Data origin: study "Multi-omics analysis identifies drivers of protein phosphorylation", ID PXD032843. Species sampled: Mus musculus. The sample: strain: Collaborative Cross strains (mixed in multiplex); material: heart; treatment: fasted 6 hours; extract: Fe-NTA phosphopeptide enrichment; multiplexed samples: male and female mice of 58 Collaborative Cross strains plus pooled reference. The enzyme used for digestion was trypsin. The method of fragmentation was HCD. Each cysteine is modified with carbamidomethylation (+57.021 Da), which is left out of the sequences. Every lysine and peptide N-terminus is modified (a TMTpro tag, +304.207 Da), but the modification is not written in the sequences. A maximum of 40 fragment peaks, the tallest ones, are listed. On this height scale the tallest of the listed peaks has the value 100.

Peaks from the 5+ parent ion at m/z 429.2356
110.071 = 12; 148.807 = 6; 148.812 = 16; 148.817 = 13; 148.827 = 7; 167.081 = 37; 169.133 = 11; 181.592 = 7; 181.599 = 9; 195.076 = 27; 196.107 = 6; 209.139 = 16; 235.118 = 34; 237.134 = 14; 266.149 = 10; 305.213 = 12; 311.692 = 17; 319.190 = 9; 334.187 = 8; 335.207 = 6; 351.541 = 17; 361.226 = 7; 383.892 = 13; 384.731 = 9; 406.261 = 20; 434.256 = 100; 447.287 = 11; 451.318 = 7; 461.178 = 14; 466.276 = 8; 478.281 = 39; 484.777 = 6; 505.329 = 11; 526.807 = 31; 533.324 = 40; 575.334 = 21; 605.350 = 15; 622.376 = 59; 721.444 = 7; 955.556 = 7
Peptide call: EVPS[Phospho]PVPPPHVPPRPR
Assignment confidence: 90%
Modifications: phosphorylation on S4 | Chemical formula: C89[13C]7H154N25[15N]2O26P | Calculated monoisotopic mass: 2141.1471 Da | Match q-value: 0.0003 | Protein match: Sorbin and SH3 domain-containing protein 2 (Sorbs2, Q3UTJ2) | Observed mass: 2141.142 Da | Residues whose order the peaks leave open: P3-V6, P9-H10, P12-R16
Assigned peaks: y5+ at 622.376 | y5++ at 311.692 | y6+ +V at 721.444 | y6++ at 361.226 | y8+ +PH at 955.556 | y8++ at 478.281 | y8+++ at 319.190 | y9++ +P at 526.807 | y9+++ at 351.541 | y10++ +P at 575.334 | y10+++ at 383.892 | b1+ +E at 434.256 | b2+ +V at 533.324 | y5-NH3+ at 605.350 | a1+ at 406.261 | a2+ at 505.329 | int HV-CO at 209.139 | int PH at 235.118 | int HV at 237.134 | int PHV at 334.187 | int VPS[Phospho]P at 461.178 | H immonium at 110.071 | whole tag at 305.213